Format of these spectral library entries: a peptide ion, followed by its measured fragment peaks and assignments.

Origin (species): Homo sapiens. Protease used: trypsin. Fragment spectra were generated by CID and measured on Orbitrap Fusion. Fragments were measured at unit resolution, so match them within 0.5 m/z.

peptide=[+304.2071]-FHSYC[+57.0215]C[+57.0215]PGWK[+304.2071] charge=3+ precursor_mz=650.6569
396.27   506 [y4++]
420.46   158 [b4++]
451.33   709 [y1]
452.38   274
476.26   242 [y5++]
486.48   128
489.25   135
491.48   134 [b5-H2O++]
494.55   119
500.47   168 [b5++ or y9+++]
508.50   121
534.89   753
560.45   125
566.43   407
580.31   807 [b6++]
581.20   506
589.22   150 [b2]
605.65   196
606.84   131
611.99   126
614.55   192
619.24   185
620.37   224
622.45   203
624.61   165
629.95   267
632.14   149
633.88   252
635.36   430
636.47   152
637.57   406 [y2]
638.54   228
639.71   489
642.09   521
642.87   243
643.86   153
644.90   361 [prec-H2O+++]
671.44   157
672.33   163
694.43   164 [y3]
700.27   126
723.57   157
724.36   248
727.99   135
736.56   566
737.47   121
750.53   550
751.34   138
756.69   133
765.84   119
779.87   184
791.51   999 [y4]
792.43   360 [y4 M+1]
793.50   127
808.90   142
815.26   130
839.31   128 [b4]
895.83   136
896.68   149
897.66   216
898.74   229
951.56   131 [y5]
1146.74   123
1159.54   202 [b6]
Estimated probability: 0.99